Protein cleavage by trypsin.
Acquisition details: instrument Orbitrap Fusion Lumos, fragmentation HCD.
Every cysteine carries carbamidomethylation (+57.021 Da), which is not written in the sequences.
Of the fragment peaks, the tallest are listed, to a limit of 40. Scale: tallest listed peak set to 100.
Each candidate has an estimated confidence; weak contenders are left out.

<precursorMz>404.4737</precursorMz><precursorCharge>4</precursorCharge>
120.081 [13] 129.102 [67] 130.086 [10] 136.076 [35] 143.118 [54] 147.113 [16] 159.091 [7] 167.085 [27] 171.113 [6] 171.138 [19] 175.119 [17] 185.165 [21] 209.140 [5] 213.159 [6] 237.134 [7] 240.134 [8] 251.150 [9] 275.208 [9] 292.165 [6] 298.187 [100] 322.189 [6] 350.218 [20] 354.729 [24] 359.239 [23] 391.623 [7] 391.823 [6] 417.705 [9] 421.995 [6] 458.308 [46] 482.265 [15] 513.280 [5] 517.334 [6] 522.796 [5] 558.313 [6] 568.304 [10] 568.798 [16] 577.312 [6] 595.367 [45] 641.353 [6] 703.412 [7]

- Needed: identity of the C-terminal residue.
  Lysine [K].

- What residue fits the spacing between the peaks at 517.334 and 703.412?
  The gap is 186.078, which matches tryptophan (W), residue mass 186.079.

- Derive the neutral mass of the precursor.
  (m/z − 1.00728) × 4 = 1613.866 Da.

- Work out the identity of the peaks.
  y1 147.113, y2 275.208, y4 517.334, y5 703.412, y8^2+ 513.280, y9^2+ 577.312, y10^2+ 641.353, y11^3+ 482.265, b2 171.113, y1-18 129.102, y1-17 130.086, y9-18^2+ 568.304, y9-17^2+ 568.798, a2 143.118, Imm-Y 136.076, Imm-W 159.091

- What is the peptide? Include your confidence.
  GLYKQGQHWLEKK (99%)

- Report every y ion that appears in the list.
  y1, y2, y4, y5, y8, y9, y10 and y11.

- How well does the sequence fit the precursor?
  m/z calculated: 404.4742. Resulting error: -1.3 ppm.